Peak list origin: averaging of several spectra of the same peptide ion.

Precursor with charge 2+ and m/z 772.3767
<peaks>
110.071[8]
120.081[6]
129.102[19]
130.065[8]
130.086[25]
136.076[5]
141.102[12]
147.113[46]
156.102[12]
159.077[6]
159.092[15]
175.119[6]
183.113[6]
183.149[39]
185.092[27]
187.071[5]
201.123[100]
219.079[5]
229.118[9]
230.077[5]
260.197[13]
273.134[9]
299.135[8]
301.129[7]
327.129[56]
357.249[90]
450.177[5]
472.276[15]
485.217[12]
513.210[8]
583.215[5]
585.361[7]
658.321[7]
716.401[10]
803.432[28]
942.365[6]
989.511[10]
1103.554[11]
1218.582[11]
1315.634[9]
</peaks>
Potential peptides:
- DIPDNWSMLDPIK [0.99]
Modified residues: none | Formula: C69H106N16O22S | Cleavages seen: 11 of 12 | Protein: Biodegradative arginine decarboxylase (adiA, P28629)
Ions assigned: 201.123 a2 | 357.249 y3 | 327.129 int(PDN) | 147.113 y1 | 803.432 y7 | 130.086 y1-17 | 129.102 y1-18 | 159.092 imm W | 472.276 y4 | 260.197 y2 | 1218.582 y10 | 1103.554 y9 | 716.401 y6 | 989.511 y8 | 229.118 b2 | 1315.634 y11 | 273.134 int(NW-28) | 513.210 int(PDNW) | 658.321 y11^2+ | 585.361 y5 | 301.129 int(NW) | 942.365 b8-17 | 219.079 int(SM) | 230.077 int(DN)

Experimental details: The origin of the sample is Escherichia coli. Frag. method: HCD.